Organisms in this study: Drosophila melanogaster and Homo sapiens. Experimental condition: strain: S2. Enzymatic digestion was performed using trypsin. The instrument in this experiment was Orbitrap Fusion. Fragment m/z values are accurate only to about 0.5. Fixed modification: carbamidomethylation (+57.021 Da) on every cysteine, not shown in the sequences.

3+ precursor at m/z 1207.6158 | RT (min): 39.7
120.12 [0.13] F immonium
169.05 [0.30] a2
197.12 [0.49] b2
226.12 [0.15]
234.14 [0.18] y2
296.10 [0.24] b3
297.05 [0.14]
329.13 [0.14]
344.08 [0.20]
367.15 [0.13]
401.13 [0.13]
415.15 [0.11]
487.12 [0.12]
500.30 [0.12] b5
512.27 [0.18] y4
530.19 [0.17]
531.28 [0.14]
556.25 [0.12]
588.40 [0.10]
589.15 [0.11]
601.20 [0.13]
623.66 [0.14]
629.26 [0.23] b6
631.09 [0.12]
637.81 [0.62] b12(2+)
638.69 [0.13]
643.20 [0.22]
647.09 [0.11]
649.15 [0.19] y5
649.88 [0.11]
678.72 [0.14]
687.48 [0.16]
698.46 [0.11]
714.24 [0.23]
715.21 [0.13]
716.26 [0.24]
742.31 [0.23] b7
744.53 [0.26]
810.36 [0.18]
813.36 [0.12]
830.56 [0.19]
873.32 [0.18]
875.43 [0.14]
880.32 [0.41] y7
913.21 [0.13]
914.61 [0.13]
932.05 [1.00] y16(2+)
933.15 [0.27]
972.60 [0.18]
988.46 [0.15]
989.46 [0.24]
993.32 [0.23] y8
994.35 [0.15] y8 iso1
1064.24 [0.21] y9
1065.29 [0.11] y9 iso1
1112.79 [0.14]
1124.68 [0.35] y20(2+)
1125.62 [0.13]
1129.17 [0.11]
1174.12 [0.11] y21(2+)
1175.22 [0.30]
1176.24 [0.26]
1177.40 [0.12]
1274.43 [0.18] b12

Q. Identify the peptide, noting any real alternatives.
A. VPVFGELTFANVVGTINPQAQNFLALACHYDSK - 0.99

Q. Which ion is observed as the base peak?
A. m/z 932.05 is assigned as y16(2+), that is, the last 16 residues (PQAQNFLALACHYDSK), charge 2+.